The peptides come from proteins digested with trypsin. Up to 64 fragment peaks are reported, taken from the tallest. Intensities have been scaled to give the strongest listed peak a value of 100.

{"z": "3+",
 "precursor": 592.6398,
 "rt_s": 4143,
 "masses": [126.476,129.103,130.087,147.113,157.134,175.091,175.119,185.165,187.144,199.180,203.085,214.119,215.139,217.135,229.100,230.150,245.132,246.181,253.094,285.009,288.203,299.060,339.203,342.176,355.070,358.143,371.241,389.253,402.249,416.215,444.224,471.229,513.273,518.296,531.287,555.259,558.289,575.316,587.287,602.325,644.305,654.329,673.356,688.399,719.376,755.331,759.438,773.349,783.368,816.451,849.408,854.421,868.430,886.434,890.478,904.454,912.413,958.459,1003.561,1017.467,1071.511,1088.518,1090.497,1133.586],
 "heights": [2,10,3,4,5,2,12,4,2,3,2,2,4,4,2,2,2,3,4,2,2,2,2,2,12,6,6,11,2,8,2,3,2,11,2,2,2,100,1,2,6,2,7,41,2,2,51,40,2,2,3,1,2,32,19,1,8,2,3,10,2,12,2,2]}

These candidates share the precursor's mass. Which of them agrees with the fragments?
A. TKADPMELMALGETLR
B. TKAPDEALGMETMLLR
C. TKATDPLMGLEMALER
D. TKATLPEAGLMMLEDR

Option: A; peptide: TKADPMELMALGETLR. b and y ion matches: 17 for A, 4 for B, 2 for C and 2 for D.

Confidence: 99%
Assigned peaks:
175.091 int(MA-CO)
175.119 y1
187.144 int(TL-CO)
203.085 int(MA)
215.139 int(TL)
217.135 int(LM-CO)
229.100 int(PM)
230.150 b2
245.132 int(LM)
288.203 y2
358.143 int(PME)
371.241 y3-H2O
389.253 y3
416.215 b4
471.229 int(PMEL)
513.273 b5
518.296 y4
558.289 y5-NH3
575.316 y5
644.305 b6
688.399 y6
759.438 y7
773.349 b7
868.430 b8-H2O
886.434 b8
890.478 y8
1003.561 y9
1017.467 b9
1088.518 b10